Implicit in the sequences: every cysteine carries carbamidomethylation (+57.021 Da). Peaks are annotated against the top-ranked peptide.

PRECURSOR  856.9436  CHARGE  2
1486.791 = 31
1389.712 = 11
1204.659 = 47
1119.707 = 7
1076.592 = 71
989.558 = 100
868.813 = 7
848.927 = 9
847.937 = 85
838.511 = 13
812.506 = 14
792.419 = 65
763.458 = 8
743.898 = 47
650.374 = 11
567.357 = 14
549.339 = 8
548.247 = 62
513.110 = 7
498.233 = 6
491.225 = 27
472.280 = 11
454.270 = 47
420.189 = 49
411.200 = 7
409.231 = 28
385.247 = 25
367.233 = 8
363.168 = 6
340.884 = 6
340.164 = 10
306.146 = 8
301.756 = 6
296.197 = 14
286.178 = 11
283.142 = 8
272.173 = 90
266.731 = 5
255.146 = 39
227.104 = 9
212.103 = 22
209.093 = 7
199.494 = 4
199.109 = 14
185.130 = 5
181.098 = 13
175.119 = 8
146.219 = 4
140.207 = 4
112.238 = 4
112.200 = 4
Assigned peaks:
175.119  y1 +R
272.173  y2 +P
409.231  y3 +H
650.374  y5 +QL
763.458  y6 +L
989.558  y8 +PE
1076.592  y9 +S
1204.659  y11 +GA
1389.712  y14 +GGA
1486.791  y15 +P
743.898  y15^2
792.419  y16^2 +P
227.104  b2 +EP
255.146  y2-NH3
209.093  b2-H2O
306.146  b3-H2O
363.168  b4-H2O
420.189  b5-H2O
491.225  b6-H2O
548.247  b7-H2O
199.109  a2
847.937  parent-H2O^2
212.103  int. PGG
283.142  int. PGGA
340.164  int. PGGAG
411.200  int. PGGAGA
Likeliest peptide: EPPGGAGASPELQLHPR
P(correct): 99%
Elemental formula: C74H117N23O24
Calculated mass: 1711.8642 Da
Source protein: Neuropeptide B (NPB, Q8NG41)
Location: 63-79
Organism: Homo sapiens
Precursor neutral mass: 1711.873 Da

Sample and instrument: The biological material was derived from Homo sapiens. The data were collected using HCD fragmentation.